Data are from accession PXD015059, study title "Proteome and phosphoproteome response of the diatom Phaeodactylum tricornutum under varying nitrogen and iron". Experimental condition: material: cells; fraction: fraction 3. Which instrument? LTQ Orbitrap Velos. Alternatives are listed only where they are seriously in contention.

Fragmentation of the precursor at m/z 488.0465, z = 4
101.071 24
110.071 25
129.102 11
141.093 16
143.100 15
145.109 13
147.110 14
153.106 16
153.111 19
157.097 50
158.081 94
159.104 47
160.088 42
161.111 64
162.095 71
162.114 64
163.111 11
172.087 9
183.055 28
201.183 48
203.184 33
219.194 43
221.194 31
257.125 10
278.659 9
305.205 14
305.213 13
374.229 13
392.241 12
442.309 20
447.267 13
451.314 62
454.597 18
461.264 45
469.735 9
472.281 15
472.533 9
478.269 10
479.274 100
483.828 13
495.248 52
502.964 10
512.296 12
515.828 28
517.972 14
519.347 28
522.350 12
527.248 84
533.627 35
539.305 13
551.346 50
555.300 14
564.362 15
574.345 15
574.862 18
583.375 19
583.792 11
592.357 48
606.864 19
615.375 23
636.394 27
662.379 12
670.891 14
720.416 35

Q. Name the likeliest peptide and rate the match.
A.
1. [iTRAQ8plex]-SSIQQAM[Oxidation]K[iTRAQ8plex]K[iTRAQ8plex] - 0.99

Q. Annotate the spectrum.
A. y1 at 451.31, y2++ at 442.31, y3++ at 515.83, y4++ at 551.35, y5++ at 615.38, b1 at 392.24, b2 at 479.27, b3 at 592.36, b4 at 720.42, y3-CH4SO++ at 483.83, y4-CH4SO++ at 519.35, y5-CH4SO++ at 583.38, y5-NH3++ at 606.86, y6-NH3++ at 670.89, b2-H2O at 461.26, b3-H2O at 574.35, a3 at 564.36, immonium Q at 101.07, cleaved tag at 305.21